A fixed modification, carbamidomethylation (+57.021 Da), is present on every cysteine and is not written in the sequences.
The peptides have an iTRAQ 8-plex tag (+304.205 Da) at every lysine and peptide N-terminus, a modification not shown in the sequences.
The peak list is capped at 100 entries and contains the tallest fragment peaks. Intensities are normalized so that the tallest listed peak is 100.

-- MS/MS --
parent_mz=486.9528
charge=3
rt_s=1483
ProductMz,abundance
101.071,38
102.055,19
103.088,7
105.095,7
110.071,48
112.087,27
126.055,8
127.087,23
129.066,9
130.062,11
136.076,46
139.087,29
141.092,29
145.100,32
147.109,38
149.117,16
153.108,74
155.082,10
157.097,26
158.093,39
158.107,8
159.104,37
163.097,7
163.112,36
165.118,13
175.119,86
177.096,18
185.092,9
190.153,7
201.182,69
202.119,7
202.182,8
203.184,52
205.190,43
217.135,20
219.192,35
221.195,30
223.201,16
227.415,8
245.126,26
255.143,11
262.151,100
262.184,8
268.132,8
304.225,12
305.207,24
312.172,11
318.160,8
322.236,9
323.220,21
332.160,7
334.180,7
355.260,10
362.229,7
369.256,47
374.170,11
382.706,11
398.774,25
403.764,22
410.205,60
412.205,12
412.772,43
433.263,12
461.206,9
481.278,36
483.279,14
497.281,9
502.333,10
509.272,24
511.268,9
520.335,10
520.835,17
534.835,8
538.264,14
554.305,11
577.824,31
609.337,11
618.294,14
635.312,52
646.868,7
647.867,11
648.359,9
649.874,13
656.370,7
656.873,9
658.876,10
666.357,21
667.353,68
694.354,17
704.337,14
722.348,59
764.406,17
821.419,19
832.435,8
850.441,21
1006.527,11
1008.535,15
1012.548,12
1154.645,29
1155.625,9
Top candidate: KSPFESR, confident, 99%
Modified residues: only the fixed ones; Calculated mass: 1457.8452 Da; Share of listed intensity explained: 29%; Backbone bonds with an ion: 6 of 6; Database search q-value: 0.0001; Stretches of unproven order: none
Explained peaks:
| m/z | ion |
|---|---|
| 175.12 | y1+ |
| 262.15 | y2+ |
| 538.26 | y4+ |
| 635.31 | y5+ |
| 318.16 | y5++ |
| 722.35 | y6+ |
| 369.26 | b1++ |
| 412.77 | b2++ |
| 534.84 | b4++ |
| 158.09 | y1-NH3+ |
| 245.13 | y2-NH3+ |
| 374.17 | y3-NH3+ |
| 618.29 | y5-NH3+ |
| 704.34 | y6-H2O+ |
| 403.76 | b2-H2O++ |
| 481.28 | precursor-NH3+++ |
| 332.16 | SPF internal |
| 461.21 | SPFE internal |
| 102.06 | Imm-E |
| 112.09 | Imm-R-NH3 |

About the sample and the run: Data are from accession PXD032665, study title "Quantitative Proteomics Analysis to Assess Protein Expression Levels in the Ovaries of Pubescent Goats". Origin (species): Capra hircus. Conditions of this sample: strain: Anhui white goat; material: ovary; itraq mix: prepubertal and pubertal ovaries. The digestion used trypsin. The instrument in this experiment was Q Exactive HF.